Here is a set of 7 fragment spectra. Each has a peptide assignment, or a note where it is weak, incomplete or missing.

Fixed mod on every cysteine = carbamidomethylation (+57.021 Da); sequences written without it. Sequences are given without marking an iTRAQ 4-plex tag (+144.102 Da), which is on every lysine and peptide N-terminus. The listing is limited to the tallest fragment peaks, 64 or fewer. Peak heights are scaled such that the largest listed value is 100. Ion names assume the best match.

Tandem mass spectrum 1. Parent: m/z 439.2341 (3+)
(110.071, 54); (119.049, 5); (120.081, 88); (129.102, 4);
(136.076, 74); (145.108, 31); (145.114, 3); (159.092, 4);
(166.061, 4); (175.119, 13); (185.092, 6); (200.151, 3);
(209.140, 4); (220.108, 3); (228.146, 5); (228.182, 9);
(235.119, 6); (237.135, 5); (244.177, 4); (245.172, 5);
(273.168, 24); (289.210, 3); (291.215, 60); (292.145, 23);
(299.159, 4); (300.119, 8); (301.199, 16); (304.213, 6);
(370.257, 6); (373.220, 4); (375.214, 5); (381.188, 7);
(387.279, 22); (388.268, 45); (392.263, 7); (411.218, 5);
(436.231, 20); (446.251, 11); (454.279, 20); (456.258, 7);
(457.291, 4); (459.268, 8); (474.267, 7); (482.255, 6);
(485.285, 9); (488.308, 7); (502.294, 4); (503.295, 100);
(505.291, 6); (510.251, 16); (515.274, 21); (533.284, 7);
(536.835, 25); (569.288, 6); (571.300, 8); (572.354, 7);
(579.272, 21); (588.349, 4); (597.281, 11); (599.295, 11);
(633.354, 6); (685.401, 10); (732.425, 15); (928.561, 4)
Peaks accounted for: no assignments
Proposed sequence: no confident match
Precursor neutral mass: 1314.680 Da

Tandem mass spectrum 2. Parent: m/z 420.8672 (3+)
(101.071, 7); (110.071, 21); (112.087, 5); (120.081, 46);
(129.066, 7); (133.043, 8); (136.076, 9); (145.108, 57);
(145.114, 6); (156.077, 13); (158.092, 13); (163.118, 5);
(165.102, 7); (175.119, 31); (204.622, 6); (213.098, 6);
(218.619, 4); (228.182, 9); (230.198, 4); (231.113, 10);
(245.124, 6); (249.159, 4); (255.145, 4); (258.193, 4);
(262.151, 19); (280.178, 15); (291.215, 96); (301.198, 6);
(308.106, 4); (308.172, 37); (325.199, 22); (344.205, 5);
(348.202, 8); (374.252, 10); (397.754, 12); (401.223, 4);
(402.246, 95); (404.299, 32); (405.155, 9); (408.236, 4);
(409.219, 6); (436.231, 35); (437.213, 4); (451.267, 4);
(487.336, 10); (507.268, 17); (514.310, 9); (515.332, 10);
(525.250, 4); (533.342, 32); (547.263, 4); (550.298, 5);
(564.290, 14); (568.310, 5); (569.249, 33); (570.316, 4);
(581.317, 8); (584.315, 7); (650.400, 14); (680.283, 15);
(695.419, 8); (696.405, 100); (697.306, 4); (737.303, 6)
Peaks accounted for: no assignments
Proposed sequence: none found
Precursor neutral mass: 1259.580 Da

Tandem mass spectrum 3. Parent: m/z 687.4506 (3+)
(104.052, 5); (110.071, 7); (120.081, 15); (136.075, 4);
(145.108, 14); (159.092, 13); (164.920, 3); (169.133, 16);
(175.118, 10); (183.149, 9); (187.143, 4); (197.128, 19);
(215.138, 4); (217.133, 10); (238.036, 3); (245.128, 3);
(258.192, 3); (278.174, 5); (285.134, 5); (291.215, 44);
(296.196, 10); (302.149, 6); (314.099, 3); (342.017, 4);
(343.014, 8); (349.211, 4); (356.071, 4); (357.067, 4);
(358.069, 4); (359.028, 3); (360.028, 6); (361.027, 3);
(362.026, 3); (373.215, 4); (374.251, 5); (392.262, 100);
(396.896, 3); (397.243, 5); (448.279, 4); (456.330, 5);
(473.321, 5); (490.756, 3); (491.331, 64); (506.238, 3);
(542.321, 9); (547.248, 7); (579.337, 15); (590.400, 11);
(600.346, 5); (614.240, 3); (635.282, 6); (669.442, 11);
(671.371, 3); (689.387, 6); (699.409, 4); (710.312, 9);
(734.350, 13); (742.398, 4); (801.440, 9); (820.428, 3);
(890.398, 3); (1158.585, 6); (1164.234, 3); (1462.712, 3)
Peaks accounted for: no assignments
Proposed sequence: no reliable match
Precursor neutral mass: 2059.330 Da

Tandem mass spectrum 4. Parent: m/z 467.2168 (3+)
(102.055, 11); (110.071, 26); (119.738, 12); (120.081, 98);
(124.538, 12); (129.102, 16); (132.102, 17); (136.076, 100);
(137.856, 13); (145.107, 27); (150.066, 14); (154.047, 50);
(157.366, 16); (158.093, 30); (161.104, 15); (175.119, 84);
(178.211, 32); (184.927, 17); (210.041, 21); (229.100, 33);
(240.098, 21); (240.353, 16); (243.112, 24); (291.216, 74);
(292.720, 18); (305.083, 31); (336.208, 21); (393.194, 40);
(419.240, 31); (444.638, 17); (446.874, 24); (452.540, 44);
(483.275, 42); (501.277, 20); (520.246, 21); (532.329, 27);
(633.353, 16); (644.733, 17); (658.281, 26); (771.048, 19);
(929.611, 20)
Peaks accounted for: no assignments
Proposed sequence: no peptide assigned
Precursor neutral mass: 1398.629 Da

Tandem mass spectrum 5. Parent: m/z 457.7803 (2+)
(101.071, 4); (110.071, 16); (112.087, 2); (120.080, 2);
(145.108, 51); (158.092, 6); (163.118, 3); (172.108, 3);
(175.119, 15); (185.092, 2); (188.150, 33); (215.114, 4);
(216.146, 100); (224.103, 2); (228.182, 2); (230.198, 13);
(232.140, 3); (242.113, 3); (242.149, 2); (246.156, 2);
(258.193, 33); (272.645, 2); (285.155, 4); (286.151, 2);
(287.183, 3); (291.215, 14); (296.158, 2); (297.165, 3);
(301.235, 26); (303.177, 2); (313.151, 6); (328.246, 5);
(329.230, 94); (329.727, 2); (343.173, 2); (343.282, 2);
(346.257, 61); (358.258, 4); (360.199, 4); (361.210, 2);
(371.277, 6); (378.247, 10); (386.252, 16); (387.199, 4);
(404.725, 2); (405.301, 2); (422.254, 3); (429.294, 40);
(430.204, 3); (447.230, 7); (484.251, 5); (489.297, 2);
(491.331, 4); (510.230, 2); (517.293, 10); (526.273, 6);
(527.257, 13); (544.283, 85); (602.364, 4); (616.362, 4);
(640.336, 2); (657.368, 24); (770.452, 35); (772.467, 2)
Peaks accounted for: 175.12 = y1 +R, 232.14 = y2 +G, 303.18 = y3 +A, 360.20 = y4 +G, 447.23 = y5 +S, 544.28 = y6 +P, 272.65 = y6^2, 657.37 = y7 +I, 258.19 = b1 +L, 371.28 = b2 +I, 158.09 = y1-NH3, 215.11 = y2-NH3, 286.15 = y3-NH3, 343.17 = y4-NH3, 430.20 = y5-NH3, 526.27 = y6-H2O, 527.26 = y6-NH3, 640.34 = y7-NH3, 230.20 = a1, 343.28 = a2, 224.10 = internal PSG-H2O, 242.11 = internal PSG, 313.15 = internal PSGA, 112.09 = immonium R-NH3, 145.11 = whole tag
Proposed sequence: LIPSGAGR (prob. 98%)
Modified residues: only the fixed ones
Molecular formula: C37[13C]3H71N12[15N]O11
Precursor neutral mass: 913.546 Da

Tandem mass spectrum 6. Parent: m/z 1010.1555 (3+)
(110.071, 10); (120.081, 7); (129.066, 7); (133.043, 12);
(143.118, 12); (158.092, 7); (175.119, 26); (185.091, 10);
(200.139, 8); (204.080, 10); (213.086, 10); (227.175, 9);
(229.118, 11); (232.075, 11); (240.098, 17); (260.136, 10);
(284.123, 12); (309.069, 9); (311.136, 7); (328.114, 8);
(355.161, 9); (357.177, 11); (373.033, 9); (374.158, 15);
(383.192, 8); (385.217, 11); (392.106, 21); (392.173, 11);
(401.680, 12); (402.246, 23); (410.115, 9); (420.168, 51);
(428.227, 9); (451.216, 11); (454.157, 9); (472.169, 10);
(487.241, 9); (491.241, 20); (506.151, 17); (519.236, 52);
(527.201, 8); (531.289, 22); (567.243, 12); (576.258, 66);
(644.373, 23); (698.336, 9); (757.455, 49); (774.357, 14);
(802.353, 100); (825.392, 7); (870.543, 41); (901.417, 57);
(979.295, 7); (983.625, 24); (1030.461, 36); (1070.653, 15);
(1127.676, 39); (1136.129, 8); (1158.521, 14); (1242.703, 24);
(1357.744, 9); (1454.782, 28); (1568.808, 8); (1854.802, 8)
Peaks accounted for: no assignments
Proposed sequence: unknown
Precursor neutral mass: 3027.445 Da

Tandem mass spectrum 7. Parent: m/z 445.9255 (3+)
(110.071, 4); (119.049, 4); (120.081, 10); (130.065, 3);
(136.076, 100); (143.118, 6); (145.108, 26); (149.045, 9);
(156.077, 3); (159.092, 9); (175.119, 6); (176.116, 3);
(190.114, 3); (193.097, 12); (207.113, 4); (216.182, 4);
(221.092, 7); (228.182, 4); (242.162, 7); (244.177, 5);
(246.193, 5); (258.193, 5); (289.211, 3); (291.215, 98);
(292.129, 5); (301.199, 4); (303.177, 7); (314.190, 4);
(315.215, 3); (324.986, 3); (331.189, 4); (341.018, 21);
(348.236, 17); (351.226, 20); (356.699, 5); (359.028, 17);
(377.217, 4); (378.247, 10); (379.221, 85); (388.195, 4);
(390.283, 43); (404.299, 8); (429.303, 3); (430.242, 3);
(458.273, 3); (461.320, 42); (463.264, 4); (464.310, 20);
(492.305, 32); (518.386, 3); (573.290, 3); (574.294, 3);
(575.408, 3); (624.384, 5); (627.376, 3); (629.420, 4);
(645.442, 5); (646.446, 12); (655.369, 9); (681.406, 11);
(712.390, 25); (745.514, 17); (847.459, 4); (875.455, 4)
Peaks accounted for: 291.22 = y1 +K, 390.28 = y2 +V, 461.32 = y3 +A, 624.38 = y4 +Y, 681.41 = y5 +G, 242.16 = b1 +P, 379.22 = b2 +H, 190.11 = b2^2, 492.31 = b3 +I, 655.37 = b4 +Y, 712.39 = b5 +G, 356.70 = b5^2, 875.46 = b6 +Y, 351.23 = a2, 464.31 = a3, 627.38 = a4, 847.46 = a6, 193.10 = internal YG-CO, 221.09 = internal YG, 292.13 = internal GYA, 110.07 = immonium H, 136.08 = immonium Y, 145.11 = whole tag
Proposed sequence: PHIYGYAVK (prob. 90%)
Modified residues: only the fixed ones
Molecular formula: C59[13C]6H98N14[15N]2O14
Precursor neutral mass: 1334.755 Da

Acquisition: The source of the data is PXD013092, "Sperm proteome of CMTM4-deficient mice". The sample analysed here came from Mus musculus. Conditions of this sample: material: sperm; itraq mix: Cmtm4 knockout and wild type. The proteins had been digested by trypsin. Recorded on Q Exactive.